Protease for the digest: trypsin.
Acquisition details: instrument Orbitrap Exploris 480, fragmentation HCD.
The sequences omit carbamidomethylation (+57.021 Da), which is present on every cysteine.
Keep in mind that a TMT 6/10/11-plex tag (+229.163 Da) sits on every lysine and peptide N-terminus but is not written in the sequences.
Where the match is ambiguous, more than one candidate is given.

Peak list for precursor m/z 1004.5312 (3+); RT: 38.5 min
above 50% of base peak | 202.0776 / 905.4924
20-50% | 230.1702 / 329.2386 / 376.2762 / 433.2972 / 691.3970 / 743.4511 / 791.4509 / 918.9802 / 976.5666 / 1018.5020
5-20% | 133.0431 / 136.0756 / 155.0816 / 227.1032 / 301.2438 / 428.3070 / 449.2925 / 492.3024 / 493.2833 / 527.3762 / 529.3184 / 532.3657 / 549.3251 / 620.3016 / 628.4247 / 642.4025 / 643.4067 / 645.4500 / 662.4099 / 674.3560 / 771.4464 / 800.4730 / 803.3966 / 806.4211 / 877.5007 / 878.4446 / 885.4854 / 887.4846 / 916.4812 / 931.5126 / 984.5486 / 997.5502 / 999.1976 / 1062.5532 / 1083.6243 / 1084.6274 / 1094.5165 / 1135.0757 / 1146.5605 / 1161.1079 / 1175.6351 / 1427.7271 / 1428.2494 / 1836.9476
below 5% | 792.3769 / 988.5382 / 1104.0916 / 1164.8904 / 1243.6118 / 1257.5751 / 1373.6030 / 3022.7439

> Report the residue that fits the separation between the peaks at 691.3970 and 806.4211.
Taking the difference yields 115.0241, in agreement with aspartate (D), residue mass 115.0269.

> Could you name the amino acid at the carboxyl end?
Lysine [K].

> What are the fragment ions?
{"immonium Y": 136.0756, "tag ion": 230.1702, "a1": 301.2438, "b1": 329.2386, "y1": 376.2762, "b2": 428.3070, "b3": 527.3762, "b4": 628.4247, "y3": 691.3970, "b5": 743.4511, "b6": 800.4730, "y4": 806.4211, "y11(2+)": 918.9802, "b7": 931.5126, "b14-H2O(2+)": 988.5382, "b14(2+)": 997.5502, "y6": 1018.5020, "b8": 1062.5532, "y15(2+)": 1135.0757, "b17(2+)": 1161.1079, "b9": 1175.6351, "y11": 1836.9476}

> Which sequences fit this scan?
VVVTN(deam)GMMIPNYSKPDDWEK [confident]